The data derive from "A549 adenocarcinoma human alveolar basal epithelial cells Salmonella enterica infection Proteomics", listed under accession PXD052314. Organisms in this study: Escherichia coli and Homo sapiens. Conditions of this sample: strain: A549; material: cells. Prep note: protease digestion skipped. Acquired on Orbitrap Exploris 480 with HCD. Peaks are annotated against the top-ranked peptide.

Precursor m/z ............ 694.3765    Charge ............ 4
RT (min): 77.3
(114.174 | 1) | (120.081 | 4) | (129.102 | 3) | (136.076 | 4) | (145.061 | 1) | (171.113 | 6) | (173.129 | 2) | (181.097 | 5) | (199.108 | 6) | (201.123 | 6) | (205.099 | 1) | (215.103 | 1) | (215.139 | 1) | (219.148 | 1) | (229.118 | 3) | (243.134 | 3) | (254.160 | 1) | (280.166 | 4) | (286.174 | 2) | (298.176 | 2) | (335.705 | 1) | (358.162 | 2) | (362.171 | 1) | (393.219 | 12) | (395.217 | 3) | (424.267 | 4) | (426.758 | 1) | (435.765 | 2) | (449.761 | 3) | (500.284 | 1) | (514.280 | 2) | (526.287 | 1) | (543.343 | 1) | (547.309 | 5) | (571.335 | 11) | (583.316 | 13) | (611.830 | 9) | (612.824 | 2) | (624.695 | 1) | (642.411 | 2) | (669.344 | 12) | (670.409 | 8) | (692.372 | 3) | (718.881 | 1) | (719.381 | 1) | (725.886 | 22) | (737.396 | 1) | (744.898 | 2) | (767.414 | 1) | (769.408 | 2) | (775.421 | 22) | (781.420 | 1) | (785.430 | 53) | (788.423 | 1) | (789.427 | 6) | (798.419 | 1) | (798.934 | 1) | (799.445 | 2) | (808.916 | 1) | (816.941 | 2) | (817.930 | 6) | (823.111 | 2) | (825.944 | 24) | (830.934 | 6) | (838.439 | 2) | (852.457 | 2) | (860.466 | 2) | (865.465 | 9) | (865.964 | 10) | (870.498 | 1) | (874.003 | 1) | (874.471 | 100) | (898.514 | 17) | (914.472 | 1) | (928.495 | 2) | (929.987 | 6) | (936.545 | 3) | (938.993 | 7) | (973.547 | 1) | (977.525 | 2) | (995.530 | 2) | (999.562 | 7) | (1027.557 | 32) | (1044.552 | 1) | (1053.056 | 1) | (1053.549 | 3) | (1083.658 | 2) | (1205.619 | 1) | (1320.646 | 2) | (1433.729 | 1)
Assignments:
m/z 737.396: y6
m/z 838.439: y7
m/z 547.309: y9++
m/z 611.830: y10++
m/z 669.344: y11++
m/z 725.886: y12++
m/z 775.421: y13++
m/z 825.944: y14++
m/z 874.471: y15++
m/z 583.316: y15+++
m/z 938.993: y16++
m/z 995.530: y17++
m/z 1053.056: y18++
m/z 254.160: b2
m/z 424.267: b4
m/z 571.335: b5
m/z 286.174: b5++
m/z 670.409: b6
m/z 335.705: b6++
m/z 785.430: b7
m/z 393.219: b7++
m/z 898.514: b8
m/z 449.761: b8++
m/z 1027.557: b9
m/z 514.280: b9++
m/z 243.134: y2-NH3
m/z 719.381: y6-H2O
m/z 977.525: y8-NH3
m/z 1205.619: y10-NH3
m/z 1320.646: y11-NH3
m/z 1433.729: y12-NH3
m/z 816.941: y14-H2O++
m/z 865.465: y15-H2O++
m/z 865.964: y15-NH3++
m/z 929.987: y16-H2O++
m/z 767.414: b7-H2O
m/z 543.343: a5
m/z 642.411: a6
m/z 999.562: a9
m/z 171.113: int(AV)
m/z 173.129: int(TV-CO)
m/z 181.097: int(PT-H2O)
m/z 199.108: int(PT)
m/z 201.123: int(TV)
m/z 215.103: int(VD)
m/z 229.118: int(DL)
m/z 280.166: int(PTV-H2O)
m/z 298.176: int(PTV)
m/z 358.162: int(DLE)
m/z 362.171: int(FVD)
m/z 526.287: int(PTVID)
m/z 120.081: Imm-F
m/z 136.076: Imm-Y
m/z 1053.549: y18++ isotope
Best candidate: PRAVFVDLEPTVIDEVRTGTYRQL - 99%
Chemical formula: C124H200N34O38
Neutral mass: 2773.477 Da